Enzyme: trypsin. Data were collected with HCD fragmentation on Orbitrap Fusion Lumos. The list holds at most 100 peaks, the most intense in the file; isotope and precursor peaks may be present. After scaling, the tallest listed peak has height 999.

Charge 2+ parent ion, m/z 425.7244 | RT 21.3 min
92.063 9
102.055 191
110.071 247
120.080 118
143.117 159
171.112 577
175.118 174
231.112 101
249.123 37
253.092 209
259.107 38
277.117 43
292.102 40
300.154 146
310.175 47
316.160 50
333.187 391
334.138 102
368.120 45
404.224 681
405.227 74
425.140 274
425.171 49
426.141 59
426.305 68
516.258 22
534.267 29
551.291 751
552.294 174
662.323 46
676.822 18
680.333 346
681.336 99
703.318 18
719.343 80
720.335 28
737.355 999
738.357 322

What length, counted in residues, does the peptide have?
Its length is 8 residues.

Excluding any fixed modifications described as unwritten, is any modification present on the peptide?
No, nothing to report.

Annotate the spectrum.
102.055 Imm-E, 120.080 Imm-F, 143.117 a2, 171.112 b2, 175.118 y1, 249.123 int(EF-CO), 259.107 int(EF-H2O), 277.117 int(EF), 300.154 b3, 316.160 y3-NH3, 333.187 y3, 334.138 int(GEF), 404.224 y4, 405.227 y4+i, 534.267 y5-NH3, 551.291 y5, 552.294 y5+i, 662.323 y6-H2O, 680.333 y6, 681.336 y6+i, 719.343 y7-H2O, 737.355 y7, 738.357 y7+i

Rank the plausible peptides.
LGEFAGTR 0.99

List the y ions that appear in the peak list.
y1, y3, y4, y5, y6 and y7.

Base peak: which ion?
The peak at m/z 737.355 is y7: the last 7 residues (GEFAGTR), charge 1+.